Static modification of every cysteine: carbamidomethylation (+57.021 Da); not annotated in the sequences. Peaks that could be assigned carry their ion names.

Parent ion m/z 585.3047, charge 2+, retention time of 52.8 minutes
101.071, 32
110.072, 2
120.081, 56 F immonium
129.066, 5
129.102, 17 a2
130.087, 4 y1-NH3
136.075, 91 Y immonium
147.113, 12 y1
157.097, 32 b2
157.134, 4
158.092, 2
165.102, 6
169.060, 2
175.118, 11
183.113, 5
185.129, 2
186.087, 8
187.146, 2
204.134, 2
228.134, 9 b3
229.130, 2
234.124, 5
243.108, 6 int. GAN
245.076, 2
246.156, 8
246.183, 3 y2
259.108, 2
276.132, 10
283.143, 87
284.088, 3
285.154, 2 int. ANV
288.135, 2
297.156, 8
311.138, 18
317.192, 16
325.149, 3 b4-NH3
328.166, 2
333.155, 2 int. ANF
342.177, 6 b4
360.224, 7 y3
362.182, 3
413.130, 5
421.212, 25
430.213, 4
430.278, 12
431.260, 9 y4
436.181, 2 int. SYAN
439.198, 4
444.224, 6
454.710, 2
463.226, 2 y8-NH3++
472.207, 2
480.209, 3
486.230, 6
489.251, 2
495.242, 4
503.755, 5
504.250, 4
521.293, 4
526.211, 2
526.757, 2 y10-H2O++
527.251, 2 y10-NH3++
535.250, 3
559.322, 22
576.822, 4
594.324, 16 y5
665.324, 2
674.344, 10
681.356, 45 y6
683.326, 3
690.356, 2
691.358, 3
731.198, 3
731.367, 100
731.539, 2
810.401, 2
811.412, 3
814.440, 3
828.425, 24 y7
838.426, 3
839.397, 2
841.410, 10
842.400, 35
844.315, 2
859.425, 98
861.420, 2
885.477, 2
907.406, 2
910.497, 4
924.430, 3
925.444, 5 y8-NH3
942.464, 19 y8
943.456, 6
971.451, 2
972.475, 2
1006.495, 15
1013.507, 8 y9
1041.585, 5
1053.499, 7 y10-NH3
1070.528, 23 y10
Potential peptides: {"VGANFSYANVK": "90%"}
Mods: none | Formula: C53H80N14O16 | Theoretical neutral mass: 1168.5877 Da | Explained intensity: 37% | Bonds covered: 10 of 10 | Residues the ladder does not order: none
Probable second peptide in the scan: YFQGDELAAR/2 at m/z 585.28, with 175.12: y1; 246.16: y2; 311.14: b2; 317.19: y3; 430.28: y4; 439.20: b3; 559.32: y5; 674.34: y6; 731.37: y7; 859.43: y8; 1006.50: y9

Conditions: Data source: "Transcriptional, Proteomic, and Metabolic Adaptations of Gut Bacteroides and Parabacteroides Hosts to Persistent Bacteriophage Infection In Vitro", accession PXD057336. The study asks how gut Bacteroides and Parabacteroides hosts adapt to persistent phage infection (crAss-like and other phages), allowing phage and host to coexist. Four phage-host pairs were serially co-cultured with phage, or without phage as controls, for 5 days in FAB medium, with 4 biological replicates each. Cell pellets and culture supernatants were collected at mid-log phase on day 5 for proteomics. Digestion was done with trypsin. Setup: Orbitrap Exploris 480, HCD.